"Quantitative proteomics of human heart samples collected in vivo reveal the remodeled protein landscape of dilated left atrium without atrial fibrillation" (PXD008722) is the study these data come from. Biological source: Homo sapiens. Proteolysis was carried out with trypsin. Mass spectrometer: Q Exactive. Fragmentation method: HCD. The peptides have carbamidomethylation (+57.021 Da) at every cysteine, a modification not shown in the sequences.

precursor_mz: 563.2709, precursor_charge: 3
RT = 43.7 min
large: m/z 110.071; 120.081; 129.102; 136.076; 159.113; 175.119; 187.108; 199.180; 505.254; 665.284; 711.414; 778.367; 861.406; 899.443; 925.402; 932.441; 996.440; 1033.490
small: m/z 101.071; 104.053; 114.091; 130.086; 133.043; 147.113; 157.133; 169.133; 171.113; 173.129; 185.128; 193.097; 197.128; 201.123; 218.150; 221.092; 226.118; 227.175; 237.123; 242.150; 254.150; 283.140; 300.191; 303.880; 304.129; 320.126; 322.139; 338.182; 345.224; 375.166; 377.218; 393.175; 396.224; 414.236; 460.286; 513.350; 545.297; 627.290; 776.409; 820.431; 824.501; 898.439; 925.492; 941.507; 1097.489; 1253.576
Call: SVIAGYTAM(ox)LCCAVR, probability 99%
Modifications: oxidation on M9 | Elemental formula: C70H118N20O22S3 | Share of listed intensity explained: 57% | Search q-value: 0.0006 | Species: Homo sapiens | Order taken from the database: S1-V2, A4-Y6, A13-V14
Explained peaks:
- immonium M, 104.053
- immonium C(cam), 133.043
- immonium Y, 136.076
- internal IA-CO, 157.133
- a_2, 159.113
- internal AV, 171.113
- y_1, 175.119
- internal IA, 185.128
- b_2, 187.108
- internal GY-CO, 193.097
- internal GY, 221.092
- internal IAG, 242.150
- b_3, 300.191
- internal GYT-H2O, 304.129
- internal TAM(ox), 320.126
- internal GYT, 322.139
- y_3, 345.224
- internal AGYT, 393.175
- y_4, 505.254
- y_5, 665.284
- y_6, 778.367
- y_7-CH4SO, 861.406
- y_7, 925.402
- y_8-CH4SO, 932.441
- y_8, 996.440
- y_9-CH4SO, 1033.490
- y_9, 1097.489
- y_11-CH4SO, 1253.576